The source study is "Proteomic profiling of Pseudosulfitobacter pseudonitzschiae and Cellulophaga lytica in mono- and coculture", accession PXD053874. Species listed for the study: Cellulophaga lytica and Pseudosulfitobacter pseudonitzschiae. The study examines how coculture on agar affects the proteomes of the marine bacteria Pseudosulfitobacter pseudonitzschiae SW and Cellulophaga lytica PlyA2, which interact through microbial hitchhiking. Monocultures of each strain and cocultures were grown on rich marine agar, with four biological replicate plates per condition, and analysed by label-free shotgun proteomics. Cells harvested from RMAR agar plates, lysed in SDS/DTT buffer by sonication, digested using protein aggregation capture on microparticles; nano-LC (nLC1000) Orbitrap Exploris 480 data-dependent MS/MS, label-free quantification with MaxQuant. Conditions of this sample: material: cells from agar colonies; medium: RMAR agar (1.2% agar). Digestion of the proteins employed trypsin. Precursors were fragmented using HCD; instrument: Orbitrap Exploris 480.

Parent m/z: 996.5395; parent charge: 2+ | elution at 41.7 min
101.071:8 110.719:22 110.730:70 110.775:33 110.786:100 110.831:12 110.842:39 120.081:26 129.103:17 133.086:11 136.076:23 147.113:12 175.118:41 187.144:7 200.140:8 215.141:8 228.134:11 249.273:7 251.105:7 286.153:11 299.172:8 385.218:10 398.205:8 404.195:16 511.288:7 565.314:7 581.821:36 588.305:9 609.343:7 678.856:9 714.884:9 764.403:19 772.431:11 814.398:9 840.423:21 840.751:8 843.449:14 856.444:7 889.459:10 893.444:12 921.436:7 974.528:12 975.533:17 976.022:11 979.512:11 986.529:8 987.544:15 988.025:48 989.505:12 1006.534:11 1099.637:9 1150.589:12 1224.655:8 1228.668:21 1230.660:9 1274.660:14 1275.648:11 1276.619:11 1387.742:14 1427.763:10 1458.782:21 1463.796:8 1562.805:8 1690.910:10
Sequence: AAFNIAIERLEQAYVQR
Estimated confidence: 99%
Calculated monoisotopic mass: 1991.0589 Da; Precursor mass error: +2.8 ppm; Share of listed intensity explained: 44%; Protein match: Glutamate dehydrogenase (Celly_1161, F0RFP1); Taxon: Cellulophaga lytica; Precursor neutral mass: 1991.064 Da
Peak labels: 175.118 y1 +R, 565.314 y4 +YVQ, 764.403 y6 +QA, 893.444 y7 +E, 1006.534 y8 +L, 581.821 y9 2+ +R, 404.195 b4, 588.305 b6 +IA, 986.529 b9 +IER, 1099.637 b10 +L, 1228.668 b11 +E, 678.856 b12 2+ +Q, 1427.763 b13 +A, 286.153 y2-NH3, 385.218 y3-NH3, 989.505 y8-NH3, 1274.660 y10-NH3, 1387.742 y11-NH3, 1458.782 y12-NH3, 843.449 y14-NH3 2+, 987.544 precursor-H2O 2+, 988.025 precursor-NH3 2+, 200.140 int NI-CO, 228.134 int NI, 299.172 int NIA, 101.071 immonium Q, 120.081 immonium F, 136.076 immonium Y